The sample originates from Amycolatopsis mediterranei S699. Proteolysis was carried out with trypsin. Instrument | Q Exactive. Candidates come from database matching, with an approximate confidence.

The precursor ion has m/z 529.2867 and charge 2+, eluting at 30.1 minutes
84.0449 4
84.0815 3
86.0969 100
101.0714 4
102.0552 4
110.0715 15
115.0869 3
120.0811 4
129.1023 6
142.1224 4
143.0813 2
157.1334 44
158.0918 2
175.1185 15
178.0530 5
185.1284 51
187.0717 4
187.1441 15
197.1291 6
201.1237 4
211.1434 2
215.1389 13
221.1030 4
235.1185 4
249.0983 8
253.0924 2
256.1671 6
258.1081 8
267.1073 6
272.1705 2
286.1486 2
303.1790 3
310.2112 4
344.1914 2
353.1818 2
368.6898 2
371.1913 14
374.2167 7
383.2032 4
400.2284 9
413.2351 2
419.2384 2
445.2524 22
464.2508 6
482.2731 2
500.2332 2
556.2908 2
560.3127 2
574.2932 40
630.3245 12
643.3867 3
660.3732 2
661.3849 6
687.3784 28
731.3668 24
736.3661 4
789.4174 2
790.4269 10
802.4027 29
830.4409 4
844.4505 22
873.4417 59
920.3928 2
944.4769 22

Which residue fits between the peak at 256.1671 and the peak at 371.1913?
Here the gap is 115.0242, a match for aspartate (D) with its residue mass of 115.0269.

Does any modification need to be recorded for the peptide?
No, there is none to report.

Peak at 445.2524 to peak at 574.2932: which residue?
The distance between the peaks is 129.0408, which fits the residue mass of glutamate (E), 129.0426.

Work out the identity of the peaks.
ion	m/z
imm E-H2O	84.0449
imm L/I	86.0969
imm Q	101.0714
imm E	102.0552
internal-AA-CO	115.0869
internal-AA	143.0813
a2	157.1334
y1-NH3	158.0918
y1	175.1185
b2	185.1284
internal-AD	187.0717
b3	256.1671
internal-AAD	258.1081
y2-NH3	286.1486
y2	303.1790
y6(2+)	344.1914
b4-H2O	353.1818
b4	371.1913
y3	374.2167
y4	445.2524
y5-H2O	556.2908
y5	574.2932
y6	687.3784
y7	802.4027
y8	873.4417
y9	944.4769

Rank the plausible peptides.
LAADIEAAQR
Probability: 0.99
Probable co-eluting peptide: ITITTEPQR [z=2] - b2 215.1389, y3 400.2284, y5 630.3245, y6 731.3668, y7 844.4505